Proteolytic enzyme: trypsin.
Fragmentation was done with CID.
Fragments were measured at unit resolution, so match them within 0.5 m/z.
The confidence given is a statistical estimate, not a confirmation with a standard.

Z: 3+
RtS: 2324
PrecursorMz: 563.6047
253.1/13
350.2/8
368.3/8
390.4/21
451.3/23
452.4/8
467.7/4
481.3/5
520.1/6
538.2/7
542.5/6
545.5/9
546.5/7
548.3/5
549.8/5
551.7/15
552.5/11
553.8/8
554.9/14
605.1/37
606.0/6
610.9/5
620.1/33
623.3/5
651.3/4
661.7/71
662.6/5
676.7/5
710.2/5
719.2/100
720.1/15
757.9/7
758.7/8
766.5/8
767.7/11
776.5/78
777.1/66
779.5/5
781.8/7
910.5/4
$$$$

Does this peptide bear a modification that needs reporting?
No, nothing to report.

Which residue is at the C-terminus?
Arginine, i.e. R.

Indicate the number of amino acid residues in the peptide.
Peptide length = 15 residues.

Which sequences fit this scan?
HDDIGLSGDRGDLYR 99%

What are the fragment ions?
[(451.3, "y3 +LYR"), (623.3, "y5 +GD"), (779.5, "y6 +R"), (390.4, "y6^2"), (605.1, "y11^2"), (661.7, "y12^2 +I"), (719.2, "y13^2 +D"), (776.5, "y14^2 +D"), (253.1, "b2 +HD"), (368.3, "b3 +D"), (481.3, "b4 +I"), (538.2, "b5 +G"), (651.3, "b6 +L"), (910.5, "b9 +SGD"), (620.1, "b12^2 +RGD"), (757.9, "b14^2 +LY"), (548.3, "y4-18"), (350.2, "b3-18"), (610.9, "b12-18^2"), (452.4, "y3 M+1")]

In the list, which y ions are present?
y3, y5, y6, y11, y12, y13 and y14.

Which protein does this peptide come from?
Uncharacterized protein (CGI_10025210, K1QDU1), residues 123 to 137 (shared; other genes: 3).

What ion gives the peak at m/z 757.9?
m/z: 757.9 | Ion: b14^2 | Description: the first 14 residues (HDDIGLSGDRGDLY), charge 2+